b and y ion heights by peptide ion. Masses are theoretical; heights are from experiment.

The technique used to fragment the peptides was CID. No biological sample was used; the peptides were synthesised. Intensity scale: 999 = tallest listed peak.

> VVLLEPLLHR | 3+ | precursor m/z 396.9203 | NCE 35
199.144 160 [b2]
312.178 40 [y2]
318.203 30 [y5^2]
382.724 120 [y6^2]
425.262 20 [y3]
439.266 110 [y7^2]
495.808 999 [y8^2]
545.343 100 [y9^2]
635.399 40 [y5]

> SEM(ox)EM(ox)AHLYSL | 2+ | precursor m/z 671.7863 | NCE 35
217.082 40 [b2]
219.134 340 [y2]
364.117 80 [b3]
382.197 110 [y3]
424.649 110 [b7^2]
425.710 20 [y7^2]
481.191 40 [b8^2]
490.231 20 [y8^2]
493.160 40 [b4]
495.281 70 [y4]
562.723 500 [b9^2]
563.749 410 [y9^2]
606.239 739 [b10^2]
628.270 30 [y10^2]
632.340 220 [y5]
640.195 559 [b5]
703.377 120 [y6]
711.232 70 [b6]
848.291 190 [b7]
850.413 130 [y7]
961.375 240 [b8]
979.455 140 [y8]
1124.439 999 [b9]
1126.491 130 [y9]
1211.471 40 [b10]

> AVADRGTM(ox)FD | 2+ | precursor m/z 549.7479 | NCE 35
171.113 80 [b2]
242.150 40 [b3]
281.113 500 [y2]
357.177 20 [b4]
409.695 160 [b8^2]
428.149 150 [y3]
429.177 30 [y7^2]
464.695 450 [y8^2]
483.229 629 [b9^2]
513.278 120 [b5]
514.229 100 [y9^2]
529.196 20 [y4]
570.299 40 [b6]
586.218 50 [y5]
671.347 220 [b7]
742.319 70 [y6]
818.383 999 [b8]
857.346 160 [y7]
928.383 749 [y8]
965.451 30 [b9]

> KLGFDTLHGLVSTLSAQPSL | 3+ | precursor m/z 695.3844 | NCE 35
316.187 150 [y3]
541.803 20 [b10^2]
591.338 20 [b11^2]
741.919 40 [b14^2]
785.435 30 [b15^2]
820.954 30 [b16^2]
884.983 999 [b17^2]
977.026 30 [b19^2]
978.525 30 [y19^2]